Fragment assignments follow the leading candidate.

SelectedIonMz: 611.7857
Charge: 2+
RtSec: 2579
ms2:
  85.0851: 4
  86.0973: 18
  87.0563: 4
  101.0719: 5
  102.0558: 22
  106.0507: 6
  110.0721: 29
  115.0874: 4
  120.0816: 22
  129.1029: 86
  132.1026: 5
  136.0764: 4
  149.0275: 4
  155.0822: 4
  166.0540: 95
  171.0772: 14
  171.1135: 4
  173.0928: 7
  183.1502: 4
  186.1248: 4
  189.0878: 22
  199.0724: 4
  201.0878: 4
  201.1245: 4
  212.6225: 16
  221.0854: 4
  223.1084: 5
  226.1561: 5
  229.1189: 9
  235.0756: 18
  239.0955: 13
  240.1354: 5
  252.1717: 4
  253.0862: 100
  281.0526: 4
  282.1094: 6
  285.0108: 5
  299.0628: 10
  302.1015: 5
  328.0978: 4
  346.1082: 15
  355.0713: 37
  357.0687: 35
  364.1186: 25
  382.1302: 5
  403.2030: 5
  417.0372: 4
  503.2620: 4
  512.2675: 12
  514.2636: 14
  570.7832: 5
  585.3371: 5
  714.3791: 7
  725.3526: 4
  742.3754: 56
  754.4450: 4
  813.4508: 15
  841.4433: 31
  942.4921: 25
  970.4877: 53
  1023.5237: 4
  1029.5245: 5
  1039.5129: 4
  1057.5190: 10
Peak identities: y1 at 166.0540, y2 at 253.0862, y3 at 382.1302, b4 at 514.2636, b6 at 742.3754, b7 at 841.4433, b8 at 970.4877, b9 at 1057.5190, y2-64 at 189.0878, y2-18 at 235.0756, y3-18 at 364.1186, b6-17 at 725.3526, b9-18 at 1039.5129, a6 at 714.3791, a7 at 813.4508, a8 at 942.4921, a9 at 1029.5245, internal EV-28 at 201.1245, internal EV at 229.1189, immonium E at 102.0558
Possible sequences:
1. REVEVEVESM[+15.9949] (confidence 99%)
Modified residues: oxidation on M10 | Elemental formula: C49H83N13O21S | Calculated mass: 1221.5547 Da | Error: +1.7 ppm | Explained intensity: 54% | Cleavages seen: 5 of 9 | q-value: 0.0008 | Protein: Staphylococcal nuclease domain-containing protein 1 (SND1, Q7KZF4) | Position in protein: 592-601 | Precursor neutral mass: 1221.557 Da | Order not shown by the fragments: R1-E4, V5-E6

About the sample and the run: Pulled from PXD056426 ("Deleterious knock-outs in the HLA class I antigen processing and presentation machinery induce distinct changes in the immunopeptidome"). The sample is from Homo sapiens. Recorded for this sample: strain: HAP1; material: cultured cells; extract: HLA class I immunopeptides (W6/32 immunoprecipitation). Prep note: protease digestion skipped. Mass spectrometer: Q Exactive HF. Fragmentation method: HCD.